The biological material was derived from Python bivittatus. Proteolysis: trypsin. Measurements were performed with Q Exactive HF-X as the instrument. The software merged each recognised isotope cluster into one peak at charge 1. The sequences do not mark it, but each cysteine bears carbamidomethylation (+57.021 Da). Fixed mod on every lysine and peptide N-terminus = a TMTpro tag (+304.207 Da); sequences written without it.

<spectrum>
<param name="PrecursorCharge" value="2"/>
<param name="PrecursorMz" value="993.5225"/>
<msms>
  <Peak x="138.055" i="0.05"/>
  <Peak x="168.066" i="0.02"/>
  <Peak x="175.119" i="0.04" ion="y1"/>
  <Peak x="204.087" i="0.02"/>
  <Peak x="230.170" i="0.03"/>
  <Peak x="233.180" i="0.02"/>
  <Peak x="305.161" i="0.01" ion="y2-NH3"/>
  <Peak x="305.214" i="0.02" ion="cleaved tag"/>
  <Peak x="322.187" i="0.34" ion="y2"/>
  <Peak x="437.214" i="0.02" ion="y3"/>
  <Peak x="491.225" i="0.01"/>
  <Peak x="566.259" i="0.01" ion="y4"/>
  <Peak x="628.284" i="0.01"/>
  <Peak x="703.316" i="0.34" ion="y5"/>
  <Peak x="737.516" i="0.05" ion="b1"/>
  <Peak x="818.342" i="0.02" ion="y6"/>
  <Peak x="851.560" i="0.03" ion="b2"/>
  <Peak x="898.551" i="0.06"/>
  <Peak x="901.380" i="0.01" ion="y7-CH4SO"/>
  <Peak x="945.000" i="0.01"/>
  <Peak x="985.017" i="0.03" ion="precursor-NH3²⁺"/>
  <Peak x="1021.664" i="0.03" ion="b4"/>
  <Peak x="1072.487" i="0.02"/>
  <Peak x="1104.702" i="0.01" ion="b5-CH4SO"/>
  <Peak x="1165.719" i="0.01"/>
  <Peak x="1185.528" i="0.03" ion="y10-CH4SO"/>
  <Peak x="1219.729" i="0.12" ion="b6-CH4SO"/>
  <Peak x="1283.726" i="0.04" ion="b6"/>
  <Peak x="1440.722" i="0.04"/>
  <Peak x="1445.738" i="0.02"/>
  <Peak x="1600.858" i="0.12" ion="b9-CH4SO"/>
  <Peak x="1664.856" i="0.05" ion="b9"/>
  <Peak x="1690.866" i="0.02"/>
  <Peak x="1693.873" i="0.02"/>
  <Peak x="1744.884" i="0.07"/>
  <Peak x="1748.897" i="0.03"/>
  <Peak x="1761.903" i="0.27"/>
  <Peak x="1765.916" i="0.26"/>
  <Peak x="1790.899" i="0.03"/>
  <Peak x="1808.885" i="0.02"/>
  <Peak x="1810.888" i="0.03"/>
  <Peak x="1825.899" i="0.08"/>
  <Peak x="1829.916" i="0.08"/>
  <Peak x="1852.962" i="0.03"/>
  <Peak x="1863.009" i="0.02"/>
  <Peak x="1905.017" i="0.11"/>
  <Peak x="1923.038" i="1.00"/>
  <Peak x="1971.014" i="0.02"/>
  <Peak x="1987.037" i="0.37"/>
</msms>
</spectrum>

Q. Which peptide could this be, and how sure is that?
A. KNGLM[Oxidation]DHEDFR
Posterior probability: 0.99

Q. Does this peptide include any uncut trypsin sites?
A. Total missed: 1 (after K1).